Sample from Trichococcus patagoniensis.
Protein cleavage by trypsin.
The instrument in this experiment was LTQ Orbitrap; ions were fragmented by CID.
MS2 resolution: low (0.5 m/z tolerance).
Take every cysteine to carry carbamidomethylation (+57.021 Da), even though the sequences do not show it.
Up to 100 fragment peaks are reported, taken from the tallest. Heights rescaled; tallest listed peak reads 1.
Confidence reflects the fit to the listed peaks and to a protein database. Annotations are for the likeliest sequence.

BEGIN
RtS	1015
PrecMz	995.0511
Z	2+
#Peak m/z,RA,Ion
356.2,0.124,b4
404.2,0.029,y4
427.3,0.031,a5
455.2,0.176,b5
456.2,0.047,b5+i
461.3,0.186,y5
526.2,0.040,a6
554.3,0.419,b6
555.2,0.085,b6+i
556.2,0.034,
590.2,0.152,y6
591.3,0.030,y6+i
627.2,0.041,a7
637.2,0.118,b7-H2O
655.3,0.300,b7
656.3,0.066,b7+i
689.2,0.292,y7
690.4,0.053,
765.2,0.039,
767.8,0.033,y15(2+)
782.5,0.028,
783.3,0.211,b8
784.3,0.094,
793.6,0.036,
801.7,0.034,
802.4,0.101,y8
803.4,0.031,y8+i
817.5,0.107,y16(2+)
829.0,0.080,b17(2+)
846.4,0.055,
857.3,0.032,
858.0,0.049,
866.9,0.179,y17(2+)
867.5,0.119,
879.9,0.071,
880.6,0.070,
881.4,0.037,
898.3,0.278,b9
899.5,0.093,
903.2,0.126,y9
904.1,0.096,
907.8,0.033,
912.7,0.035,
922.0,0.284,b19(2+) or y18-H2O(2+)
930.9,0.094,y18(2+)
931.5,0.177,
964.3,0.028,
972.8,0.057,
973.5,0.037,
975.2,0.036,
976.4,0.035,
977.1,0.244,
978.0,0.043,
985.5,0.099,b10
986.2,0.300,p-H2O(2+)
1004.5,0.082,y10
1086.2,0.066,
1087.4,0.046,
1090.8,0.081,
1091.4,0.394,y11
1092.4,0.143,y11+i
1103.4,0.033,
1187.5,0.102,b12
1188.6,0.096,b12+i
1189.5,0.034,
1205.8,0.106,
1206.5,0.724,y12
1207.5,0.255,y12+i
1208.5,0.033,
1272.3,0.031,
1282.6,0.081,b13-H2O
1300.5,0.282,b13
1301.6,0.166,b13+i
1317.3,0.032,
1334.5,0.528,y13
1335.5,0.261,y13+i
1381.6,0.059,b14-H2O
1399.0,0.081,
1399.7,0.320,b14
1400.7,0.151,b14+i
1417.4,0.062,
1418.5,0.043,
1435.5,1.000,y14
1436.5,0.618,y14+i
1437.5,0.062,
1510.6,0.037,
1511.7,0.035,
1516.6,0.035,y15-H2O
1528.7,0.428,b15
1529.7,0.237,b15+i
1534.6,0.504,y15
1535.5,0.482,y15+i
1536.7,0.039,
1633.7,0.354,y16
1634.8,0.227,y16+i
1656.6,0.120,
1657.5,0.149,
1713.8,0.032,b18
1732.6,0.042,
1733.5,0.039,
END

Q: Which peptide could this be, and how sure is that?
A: AGKVVVTKDSTTIVEGAGEK (near certain, 99%)